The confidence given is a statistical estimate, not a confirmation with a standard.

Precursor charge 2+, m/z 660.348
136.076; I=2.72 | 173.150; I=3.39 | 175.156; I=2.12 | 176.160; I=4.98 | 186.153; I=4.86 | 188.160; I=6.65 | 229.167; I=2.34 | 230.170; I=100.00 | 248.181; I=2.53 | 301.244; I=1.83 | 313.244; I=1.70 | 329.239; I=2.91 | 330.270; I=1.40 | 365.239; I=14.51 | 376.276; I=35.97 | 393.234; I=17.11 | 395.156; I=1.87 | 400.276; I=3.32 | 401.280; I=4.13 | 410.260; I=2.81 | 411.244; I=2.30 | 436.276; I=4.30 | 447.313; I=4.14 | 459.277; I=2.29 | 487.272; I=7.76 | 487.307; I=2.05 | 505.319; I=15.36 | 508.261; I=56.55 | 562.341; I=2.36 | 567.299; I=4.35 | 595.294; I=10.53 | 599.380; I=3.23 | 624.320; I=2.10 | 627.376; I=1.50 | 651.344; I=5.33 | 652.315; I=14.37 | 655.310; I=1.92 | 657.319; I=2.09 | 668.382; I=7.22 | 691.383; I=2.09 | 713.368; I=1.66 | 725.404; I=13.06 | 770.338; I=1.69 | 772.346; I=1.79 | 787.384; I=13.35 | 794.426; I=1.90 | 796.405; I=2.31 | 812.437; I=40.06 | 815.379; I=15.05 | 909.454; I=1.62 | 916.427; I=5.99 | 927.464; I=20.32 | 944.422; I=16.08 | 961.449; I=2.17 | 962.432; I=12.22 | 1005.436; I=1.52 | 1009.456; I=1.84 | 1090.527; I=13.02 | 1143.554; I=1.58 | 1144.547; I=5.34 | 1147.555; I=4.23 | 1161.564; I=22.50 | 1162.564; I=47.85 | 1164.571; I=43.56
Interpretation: (tmt)-YDSGYEK(tmt)
Estimated probability: 99%
Other candidates: none
Modifications: a TMT 6/10/11-plex tag on the N-terminus and a TMT 6/10/11-plex tag on K7; Theoretical neutral mass: 1318.6811 Da; Backbone bonds with an ion: 6 of 6; Order taken from the database: none
Fragment annotation: Y immonium (136.076) | tag ion (230.170) | a1 (365.239) | y1 (376.276) | b1 (393.234) | y2-H2O (487.307) | y2 (505.319) | b2 (508.261) | a3 (567.299) | b3 (595.294) | a4 (624.320) | p-H2O++ (651.344) | b4 (652.315) | y3 (668.382) | y4 (725.404) | a5 (787.384) | y5-H2O (794.426) | y5 (812.437) | b5 (815.379) | y6-H2O (909.454) | a6 (916.427) | y6 (927.464) | b6 (944.422)

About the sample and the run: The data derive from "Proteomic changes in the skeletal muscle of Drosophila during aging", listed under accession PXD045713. The sample was taken from Drosophila melanogaster. Recorded for this sample: run type: fraction series; strain: w1118; material: thorax (skeletal muscle), male; mixed conditions: age 1 week and 8 weeks; fraction: 9. The protease used was trypsin. Spectra were acquired by HCD fragmentation; the instrument was Orbitrap Fusion.